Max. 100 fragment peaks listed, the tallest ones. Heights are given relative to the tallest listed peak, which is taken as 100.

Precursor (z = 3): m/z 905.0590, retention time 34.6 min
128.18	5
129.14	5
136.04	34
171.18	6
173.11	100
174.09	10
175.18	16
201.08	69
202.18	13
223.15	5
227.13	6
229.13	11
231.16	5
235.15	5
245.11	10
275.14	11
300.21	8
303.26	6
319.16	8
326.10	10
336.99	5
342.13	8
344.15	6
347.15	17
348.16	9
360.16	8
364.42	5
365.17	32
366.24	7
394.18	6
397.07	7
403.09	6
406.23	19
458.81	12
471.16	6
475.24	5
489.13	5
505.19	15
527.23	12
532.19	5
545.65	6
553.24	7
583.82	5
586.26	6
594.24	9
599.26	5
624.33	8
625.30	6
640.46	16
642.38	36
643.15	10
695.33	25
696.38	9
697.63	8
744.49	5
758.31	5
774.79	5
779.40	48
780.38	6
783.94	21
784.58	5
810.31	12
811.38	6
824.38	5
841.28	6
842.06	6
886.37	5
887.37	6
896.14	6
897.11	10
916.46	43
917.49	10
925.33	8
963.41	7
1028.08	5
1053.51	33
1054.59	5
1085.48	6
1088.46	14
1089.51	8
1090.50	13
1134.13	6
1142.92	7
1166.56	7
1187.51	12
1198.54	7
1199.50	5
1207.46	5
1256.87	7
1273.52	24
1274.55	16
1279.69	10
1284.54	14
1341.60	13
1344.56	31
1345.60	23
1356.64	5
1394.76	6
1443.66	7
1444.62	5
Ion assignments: 175.18: y(1) +R, 319.16: y(3) +GS, 406.23: y(4) +S, 505.19: y(5) +V, 642.38: y(6) +H, 779.40: y(7) +H, 916.46: y(8) +H, 458.81: y(8)²⁺, 1053.51: y(9) +H, 1166.56: y(10) +L, 583.82: y(10)²⁺, 1279.69: y(11) +L, 640.46: y(11)²⁺, 1394.76: y(12) +D, 783.94: y(14)²⁺ +GD, 963.41: y(17)²⁺ +DED, 1085.48: y(19)²⁺ +DE, 1142.92: y(20)²⁺ +D, 1207.46: y(21)²⁺ +E, 201.08: b(2) +TV, 300.21: b(3) +V, 245.11: y(2)-NH3, 624.33: y(6)-H2O, 897.11: y(16)-H2O²⁺, 173.11: a(2), 527.23: y(9)²⁺ or b(5)-NH3, 780.38: y(7) 13C, 917.49: y(8) 13C, 1054.59: y(9) 13C
Peptide candidates:
1. TVVEDDEDEDGDDLLHHHHVSGSR	0.99
PTMs: none
Elemental formula: C110H165N35O46
Theoretical neutral mass: 2712.1648 Da
Intensity explained: 46%
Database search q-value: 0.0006
Source protein: Isoform C of Prelamin-A/C (LMNA, P02545-2)
Protein positions: 548-571
Organism: Homo sapiens
Residues the ladder does not order: T1-V2, D6-E7, D8-D10, G11-D12, G22-S23

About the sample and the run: The biological material was derived from Homo sapiens. The sample: run type: fraction series; strain: HCCLM3; material: cultured cells; health: hepatocellular carcinoma; medium: DMEM with 10% fetal bovine serum; extract: whole-cell lysate tryptic peptides, high-pH reversed-phase fractionated; fraction: 1. Proteolytic enzyme: trypsin. These are HCD spectra acquired on Q Exactive HF. Fragment m/z values are accurate only to about 0.5.